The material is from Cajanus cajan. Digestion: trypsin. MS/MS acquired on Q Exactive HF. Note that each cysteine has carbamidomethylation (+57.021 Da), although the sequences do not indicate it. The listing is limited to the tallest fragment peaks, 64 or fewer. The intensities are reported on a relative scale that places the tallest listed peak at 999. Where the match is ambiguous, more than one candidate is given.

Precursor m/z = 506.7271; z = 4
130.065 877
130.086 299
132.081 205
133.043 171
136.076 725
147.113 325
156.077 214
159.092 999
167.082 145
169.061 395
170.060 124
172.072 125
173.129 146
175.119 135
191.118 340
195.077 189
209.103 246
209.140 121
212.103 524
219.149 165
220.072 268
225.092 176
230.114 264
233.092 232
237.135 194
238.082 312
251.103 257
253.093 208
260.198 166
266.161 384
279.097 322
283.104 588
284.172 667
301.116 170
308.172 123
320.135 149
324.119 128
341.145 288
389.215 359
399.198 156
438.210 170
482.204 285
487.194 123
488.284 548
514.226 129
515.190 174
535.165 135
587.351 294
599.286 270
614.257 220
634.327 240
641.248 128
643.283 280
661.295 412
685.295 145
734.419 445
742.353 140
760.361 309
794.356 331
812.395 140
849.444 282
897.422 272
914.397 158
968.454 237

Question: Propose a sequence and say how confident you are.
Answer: EGNPNEWTQAHVFDDHK
Match confidence: confident
Not ruled out: none close

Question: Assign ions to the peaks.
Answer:
130.086 → y1-NH3
147.113 → y1
159.092 → immonium W
169.061 → b2-H2O
266.161 → y2-H2O
283.104 → b3-H2O
284.172 → y2
301.116 → b3
308.172 → int(AHV)
341.145 → int(PNE)
399.198 → y3
438.210 → int(TQAH)
514.226 → y4
515.190 → int(FDDH)
599.286 → y10++
641.248 → b6
643.283 → y5-H2O
661.295 → y5
742.353 → y6-H2O
760.361 → y6
897.422 → y7
968.454 → y8